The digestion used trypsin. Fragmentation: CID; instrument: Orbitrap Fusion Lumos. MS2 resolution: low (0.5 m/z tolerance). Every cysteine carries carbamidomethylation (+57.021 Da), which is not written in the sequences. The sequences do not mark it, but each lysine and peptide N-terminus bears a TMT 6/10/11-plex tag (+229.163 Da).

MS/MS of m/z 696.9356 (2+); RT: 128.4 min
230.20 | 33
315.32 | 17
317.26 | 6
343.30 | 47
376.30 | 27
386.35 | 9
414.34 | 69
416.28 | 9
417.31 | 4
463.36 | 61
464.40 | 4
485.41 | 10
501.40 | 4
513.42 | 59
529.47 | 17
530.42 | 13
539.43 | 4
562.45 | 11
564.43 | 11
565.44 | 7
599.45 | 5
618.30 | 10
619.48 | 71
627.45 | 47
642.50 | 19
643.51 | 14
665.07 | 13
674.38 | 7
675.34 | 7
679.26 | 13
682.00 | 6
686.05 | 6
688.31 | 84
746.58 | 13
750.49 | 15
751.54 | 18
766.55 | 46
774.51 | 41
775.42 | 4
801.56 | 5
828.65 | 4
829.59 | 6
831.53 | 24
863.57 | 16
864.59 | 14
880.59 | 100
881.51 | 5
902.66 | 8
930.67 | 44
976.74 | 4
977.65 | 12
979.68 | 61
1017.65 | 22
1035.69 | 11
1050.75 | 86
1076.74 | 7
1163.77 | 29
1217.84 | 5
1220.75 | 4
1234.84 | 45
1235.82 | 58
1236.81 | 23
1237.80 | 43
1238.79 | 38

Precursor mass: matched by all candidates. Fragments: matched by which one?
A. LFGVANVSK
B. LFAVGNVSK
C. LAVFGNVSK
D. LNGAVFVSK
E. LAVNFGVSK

E

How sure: confident, 99%
Fragment annotation: 315.32 -> a1, 343.30 -> b1, 376.30 -> y1, 386.35 -> a2, 414.34 -> b2, 463.36 -> y2, 464.40 -> y2 isotope, 485.41 -> a3, 513.42 -> b3, 562.45 -> y3, 599.45 -> a4, 619.48 -> y4, 627.45 -> b4, 688.31 -> parent-18^2, 766.55 -> y5, 774.51 -> b5, 775.42 -> b5 isotope, 831.53 -> b6, 863.57 -> y6-17, 880.59 -> y6, 881.51 -> y6 isotope, 902.66 -> a7, 930.67 -> b7, 979.68 -> y7, 1017.65 -> b8, 1050.75 -> y8